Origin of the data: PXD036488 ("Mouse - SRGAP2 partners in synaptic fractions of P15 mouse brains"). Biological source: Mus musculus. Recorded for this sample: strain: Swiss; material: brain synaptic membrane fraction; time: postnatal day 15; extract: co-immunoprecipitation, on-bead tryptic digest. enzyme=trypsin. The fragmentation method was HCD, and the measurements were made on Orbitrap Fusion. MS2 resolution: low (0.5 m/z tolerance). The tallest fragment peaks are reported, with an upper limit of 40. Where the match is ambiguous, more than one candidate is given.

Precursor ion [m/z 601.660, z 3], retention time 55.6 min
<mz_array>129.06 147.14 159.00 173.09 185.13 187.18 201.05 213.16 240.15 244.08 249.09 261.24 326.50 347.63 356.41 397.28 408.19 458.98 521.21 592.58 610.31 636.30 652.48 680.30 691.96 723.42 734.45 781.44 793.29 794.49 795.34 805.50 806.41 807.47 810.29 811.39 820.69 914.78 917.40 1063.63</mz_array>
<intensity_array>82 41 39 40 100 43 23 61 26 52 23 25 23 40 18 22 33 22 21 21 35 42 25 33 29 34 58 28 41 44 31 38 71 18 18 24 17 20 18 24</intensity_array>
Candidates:
* QQKEIIEQGIDLFNK - near certain, 99%
Molecular formula: C80H131N21O26
Protein match: Brefeldin A-inhibited guanine nucleotide-exchange protein 1 (Arfgef1, G3X9K3)
Protein's organism: Mus musculus
Residues whose order the peaks leave open: Q1-I6, E7-Q8, G9-I10, F13-N14
Assigned peaks: 129.06 y1-H2O+, 147.14 y1+, 240.15 b2-NH3+, 261.24 y2+ or y4++, 408.19 y3+, 521.21 y4+, 610.31 b5-NH3+, 636.30 y5+, 723.42 b6-NH3+, 806.41 y7+, 807.47 y7+ iso1, 917.40 y8-NH3+, 1063.63 y9+